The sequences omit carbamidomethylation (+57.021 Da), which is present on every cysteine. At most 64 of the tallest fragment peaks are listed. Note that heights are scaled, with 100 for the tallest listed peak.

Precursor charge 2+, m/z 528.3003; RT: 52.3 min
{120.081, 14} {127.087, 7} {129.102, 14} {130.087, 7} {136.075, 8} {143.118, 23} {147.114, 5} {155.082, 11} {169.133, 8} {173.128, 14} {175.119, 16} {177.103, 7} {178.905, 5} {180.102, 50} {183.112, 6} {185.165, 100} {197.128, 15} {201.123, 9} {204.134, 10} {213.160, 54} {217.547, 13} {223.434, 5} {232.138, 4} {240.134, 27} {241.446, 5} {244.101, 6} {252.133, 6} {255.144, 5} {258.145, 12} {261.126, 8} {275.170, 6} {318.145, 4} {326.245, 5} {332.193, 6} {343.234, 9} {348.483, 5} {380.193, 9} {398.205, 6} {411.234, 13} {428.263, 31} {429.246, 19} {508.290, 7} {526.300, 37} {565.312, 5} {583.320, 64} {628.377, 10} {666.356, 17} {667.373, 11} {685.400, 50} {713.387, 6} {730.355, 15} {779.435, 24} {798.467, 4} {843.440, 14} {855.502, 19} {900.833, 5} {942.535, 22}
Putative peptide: IVLM[Oxidation]GPPGAGK
Confidence in the match: high
PTMs: oxidation on M4; Chemical formula: C47H82N12O13S; Calculated monoisotopic mass: 1054.5845 Da; Precursor mass error: +1.5 ppm; Intensity explained: 48%; Cleavages seen: 9 of 10; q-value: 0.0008; From protein: Adenylate kinase (adk1, Q4WJ21); Observed mass: 1054.586 Da; Residues the ladder does not order: I1-V2
Fragment assignments:
{120.081, 14}(unassigned) {127.087, 7}(int. GP-CO) {129.102, 14}(y1-H2O) {130.087, 7}(y1-NH3) {136.075, 8}(unassigned) {143.118, 23}(unassigned) {147.114, 5}(y1) {155.082, 11}(int. GP) {169.133, 8}(unassigned) {173.128, 14}(unassigned) {175.119, 16}(unassigned) {177.103, 7}(unassigned) {178.905, 5}(unassigned) {180.102, 50}(unassigned) {183.112, 6}(unassigned) {185.165, 100}(a2) {197.128, 15}(unassigned) {201.123, 9}(unassigned) {204.134, 10}(y2) {213.160, 54}(b2) {217.547, 13}(unassigned) {223.434, 5}(unassigned) {232.138, 4}(unassigned) {240.134, 27}(unassigned) {241.446, 5}(unassigned) {244.101, 6}(unassigned) {252.133, 6}(int. GPP) {255.144, 5}(unassigned) {258.145, 12}(y3-NH3) {261.126, 8}(int. LM[Oxidation]) {275.170, 6}(y3) {318.145, 4}(unassigned) {326.245, 5}(b3) {332.193, 6}(y4) {343.234, 9}(unassigned) {348.483, 5}(unassigned) {380.193, 9}(int. PPGAG) {398.205, 6}(unassigned) {411.234, 13}(unassigned) {428.263, 31}(unassigned) {429.246, 19}(y5) {508.290, 7}(unassigned) {526.300, 37}(y6) {565.312, 5}(unassigned) {583.320, 64}(y7) {628.377, 10}(unassigned) {666.356, 17}(y8-CH4SO) {667.373, 11}(unassigned) {685.400, 50}(unassigned) {713.387, 6}(unassigned) {730.355, 15}(y8) {779.435, 24}(unassigned) {798.467, 4}(unassigned) {843.440, 14}(y9) {855.502, 19}(unassigned) {900.833, 5}(unassigned) {942.535, 22}(unassigned)
Probably co-isolated: ISGIGTVPVGR (2+), giving 175.119: y1 | 201.123: b2 | 428.263: y4 | 628.377: y6 | 685.400: y7 | 855.502: y9 | 942.535: y10

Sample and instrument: The origin of the sample is Aspergillus fumigatus CEA10. Sample conditions: strain: CEA10; extract: SDS buffer extract. The peptides result from digestion with trypsin. Instrument of acquisition: Q Exactive HF.